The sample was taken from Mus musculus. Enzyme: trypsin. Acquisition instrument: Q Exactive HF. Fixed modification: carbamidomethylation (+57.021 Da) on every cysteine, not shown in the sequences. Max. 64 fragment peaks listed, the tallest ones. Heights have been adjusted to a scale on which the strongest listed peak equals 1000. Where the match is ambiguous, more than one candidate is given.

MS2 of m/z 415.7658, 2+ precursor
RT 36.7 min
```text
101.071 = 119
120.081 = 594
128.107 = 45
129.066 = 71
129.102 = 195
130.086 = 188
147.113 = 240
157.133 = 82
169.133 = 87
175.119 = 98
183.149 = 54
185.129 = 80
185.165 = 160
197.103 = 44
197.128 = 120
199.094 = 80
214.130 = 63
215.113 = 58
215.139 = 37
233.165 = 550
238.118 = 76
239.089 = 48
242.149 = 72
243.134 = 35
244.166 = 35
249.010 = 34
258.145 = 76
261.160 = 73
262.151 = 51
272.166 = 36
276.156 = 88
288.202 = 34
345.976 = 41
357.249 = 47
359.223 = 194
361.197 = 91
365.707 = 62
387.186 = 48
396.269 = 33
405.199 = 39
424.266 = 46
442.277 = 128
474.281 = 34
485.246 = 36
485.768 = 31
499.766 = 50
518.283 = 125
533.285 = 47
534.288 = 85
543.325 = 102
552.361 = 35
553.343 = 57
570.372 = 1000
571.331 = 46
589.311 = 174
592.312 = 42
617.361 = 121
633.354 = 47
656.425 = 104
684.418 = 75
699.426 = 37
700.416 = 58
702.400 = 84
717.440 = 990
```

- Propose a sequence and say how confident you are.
  LFGRPIK
Chance of being right: 95%

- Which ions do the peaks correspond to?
  F immonium 120.081
y(1)-18 129.102
y(1)-17 130.086
y(1) 147.113
int GR 214.130
a(2) 233.165
b(2) 261.160
y(3) 357.249
y(6)^2 359.223
int FGR 361.197
int GRPI 424.266
b(4) 474.281
y(5)-17 553.343
y(5) 570.372
b(5) 571.331
a(6) 656.425
b(6) 684.418
y(6)-17 700.416
y(6) 717.440

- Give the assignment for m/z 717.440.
  The peak at m/z 717.440 is the ion y(6), which here means the last 6 residues (FGRPIK), charge 1+.

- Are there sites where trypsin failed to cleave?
  It has none.

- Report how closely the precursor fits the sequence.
  The error is -0.4 ppm, given a calculated m/z of 415.7660.

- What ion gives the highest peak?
  The peak at m/z 570.372 is assigned to y(5), which represents the last 5 residues (GRPIK), charge 1+.